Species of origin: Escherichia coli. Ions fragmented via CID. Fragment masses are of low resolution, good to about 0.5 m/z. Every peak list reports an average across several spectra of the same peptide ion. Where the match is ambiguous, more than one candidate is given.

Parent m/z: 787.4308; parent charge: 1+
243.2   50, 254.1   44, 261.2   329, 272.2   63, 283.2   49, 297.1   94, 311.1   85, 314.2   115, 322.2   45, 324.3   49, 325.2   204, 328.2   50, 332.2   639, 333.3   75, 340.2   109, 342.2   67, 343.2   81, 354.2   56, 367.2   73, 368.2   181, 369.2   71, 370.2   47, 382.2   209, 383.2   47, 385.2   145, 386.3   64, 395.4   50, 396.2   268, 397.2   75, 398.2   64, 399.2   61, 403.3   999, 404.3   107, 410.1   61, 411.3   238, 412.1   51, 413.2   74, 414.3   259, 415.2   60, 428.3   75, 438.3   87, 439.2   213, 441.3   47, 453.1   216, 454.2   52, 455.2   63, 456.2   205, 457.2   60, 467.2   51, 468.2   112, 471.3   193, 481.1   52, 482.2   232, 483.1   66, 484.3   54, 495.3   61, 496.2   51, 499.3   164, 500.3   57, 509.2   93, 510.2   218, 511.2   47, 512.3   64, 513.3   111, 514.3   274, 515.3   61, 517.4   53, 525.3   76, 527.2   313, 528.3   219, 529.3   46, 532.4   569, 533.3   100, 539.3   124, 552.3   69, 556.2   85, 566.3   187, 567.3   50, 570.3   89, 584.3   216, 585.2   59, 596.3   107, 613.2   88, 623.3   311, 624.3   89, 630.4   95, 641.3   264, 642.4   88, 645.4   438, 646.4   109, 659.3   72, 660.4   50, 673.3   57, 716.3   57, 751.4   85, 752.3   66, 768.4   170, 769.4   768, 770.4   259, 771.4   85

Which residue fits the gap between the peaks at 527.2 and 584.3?
The residue mass of glycine (G) is 57.0, which matches the gap of 57.1.

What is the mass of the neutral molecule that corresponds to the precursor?
786.424 Da = 1 × (m/z − 1.00728).

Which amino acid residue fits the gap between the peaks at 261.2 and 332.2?
The interval measures 71.0 and matches alanine (A), residue mass 71.0.

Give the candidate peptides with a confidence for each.
AAIEAAGGK
Est. probability: 99%

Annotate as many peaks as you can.
y3 = 261.2, y4 = 332.2, y5 = 403.3, y6 = 532.4, y7 = 645.4, b4 = 385.2, b5 = 456.2, b6 = 527.2, b7 = 584.3, b8 = 641.3, y6-H2O = 514.3, b5-H2O = 438.3, b6-H2O = 509.2, b7-H2O = 566.3, b8-H2O = 623.3, a6 = 499.3, parent-H2O = 769.4, y5 13C = 404.3, b5 13C = 457.2, y6-H2O 13C = 515.3, y6 13C = 533.3, b7-H2O 13C = 567.3, b7 13C = 585.2, b8-H2O 13C = 624.3, b8 13C = 642.4, y7 13C = 646.4

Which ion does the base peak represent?
m/z 403.3 is due to y5, that is, the last 5 residues (AAGGK), charge 1+.

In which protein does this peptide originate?
Large ribosomal subunit protein uL15 (rplO, P02413), residues 133 to 141.

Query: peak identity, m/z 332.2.
That's y4 at m/z 332.2, in other words the last 4 residues (AGGK), charge 1+.

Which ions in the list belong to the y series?
y3, y4, y5, y6 and y7.